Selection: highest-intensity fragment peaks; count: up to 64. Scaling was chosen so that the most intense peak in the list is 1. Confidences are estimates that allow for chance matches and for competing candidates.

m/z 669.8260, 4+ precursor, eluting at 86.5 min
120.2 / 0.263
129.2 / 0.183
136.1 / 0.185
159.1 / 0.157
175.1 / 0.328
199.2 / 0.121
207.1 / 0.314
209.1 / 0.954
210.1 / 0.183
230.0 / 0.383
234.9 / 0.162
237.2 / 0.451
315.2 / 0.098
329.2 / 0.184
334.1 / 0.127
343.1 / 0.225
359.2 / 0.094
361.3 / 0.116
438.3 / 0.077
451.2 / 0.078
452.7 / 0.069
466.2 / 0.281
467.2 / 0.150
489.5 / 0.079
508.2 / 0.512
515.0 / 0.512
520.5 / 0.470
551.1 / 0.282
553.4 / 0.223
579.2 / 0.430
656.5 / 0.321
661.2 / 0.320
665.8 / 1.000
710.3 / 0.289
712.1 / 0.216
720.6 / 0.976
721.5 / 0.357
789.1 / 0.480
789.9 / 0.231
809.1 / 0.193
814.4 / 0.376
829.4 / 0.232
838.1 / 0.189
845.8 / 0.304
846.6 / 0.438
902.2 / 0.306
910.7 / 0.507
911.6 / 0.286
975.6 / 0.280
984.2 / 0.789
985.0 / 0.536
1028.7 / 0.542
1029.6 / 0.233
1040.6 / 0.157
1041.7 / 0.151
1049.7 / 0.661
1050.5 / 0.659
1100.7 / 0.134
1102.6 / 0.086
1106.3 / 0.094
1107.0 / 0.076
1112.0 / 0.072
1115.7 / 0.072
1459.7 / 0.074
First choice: HVDNIMFENHTIADRFLDFWR (99%)
Chemical formula: C122H174N34O33S | Theoretical neutral mass: 2675.2703 Da | Precursor mass error: +1.7 ppm | Share of listed intensity explained: 51% | Cleavages seen: 11 of 20 | Precursor neutral mass: 2675.275 Da
Ions assigned:
- 720.6: y11^2
- 209.1: a2
- 984.2: y15^2
- 1049.7: y16^2
- 508.2: y3
- 910.7: y14^2
- 789.1: y12^2
- 520.5: y7^2 or y12-H2O^3
- 237.2: b2
- 579.2: b5
- 814.4: y19^3
- 175.1: y1
- 656.5: y15^3
- 845.8: y13^2
- 710.3: b6
- 551.1: b9^2 or a5
- 466.2: b4
- 120.2: imm F
- 343.1: y2-H2O
- 159.1: imm W
- 1040.6: y16-H2O^2
- 1100.7: b9
- 334.1: b3-H2O
- 361.3: y2
- 1106.3: y17^2
- 438.3: a4

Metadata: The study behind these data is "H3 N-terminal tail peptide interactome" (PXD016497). The sample was taken from Xenopus laevis. Enzymatic digestion was performed using trypsin. Instrument: Orbitrap Fusion (fragmentation by HCD). MS2 resolution: low (0.5 m/z tolerance).